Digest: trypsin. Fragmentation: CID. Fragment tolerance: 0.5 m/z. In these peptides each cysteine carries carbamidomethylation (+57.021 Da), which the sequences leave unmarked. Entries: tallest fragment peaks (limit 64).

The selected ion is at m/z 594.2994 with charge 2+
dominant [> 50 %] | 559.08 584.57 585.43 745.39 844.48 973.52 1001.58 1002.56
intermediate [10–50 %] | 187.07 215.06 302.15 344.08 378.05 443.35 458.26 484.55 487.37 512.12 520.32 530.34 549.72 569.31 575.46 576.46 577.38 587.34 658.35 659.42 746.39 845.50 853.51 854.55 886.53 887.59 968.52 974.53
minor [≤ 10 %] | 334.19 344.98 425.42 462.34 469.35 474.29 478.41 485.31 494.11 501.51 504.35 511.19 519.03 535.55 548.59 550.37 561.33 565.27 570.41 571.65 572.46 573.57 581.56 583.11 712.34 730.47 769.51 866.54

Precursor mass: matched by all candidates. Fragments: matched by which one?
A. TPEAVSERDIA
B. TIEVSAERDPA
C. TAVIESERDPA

Answer: B

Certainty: 99%
Peaks accounted for:
- 187.07: y2
- 215.06: b2
- 302.15: y3
- 425.42: b4-H2O
- 443.35: b4
- 458.26: y4
- 478.41: y9-H2O++
- 487.37: y9++
- 530.34: b5
- 569.31: y5-H2O
- 570.41: y5-H2O M+1
- 587.34: y5
- 658.35: y6
- 659.42: y6 M+1
- 712.34: b7-H2O
- 730.47: b7
- 745.39: y7
- 746.39: y7 M+1
- 844.48: y8
- 845.50: y8 M+1
- 886.53: b8
- 887.59: b8 M+1
- 973.52: y9
- 974.53: y9 M+1
- 1001.58: b9
- 1002.56: b9 M+1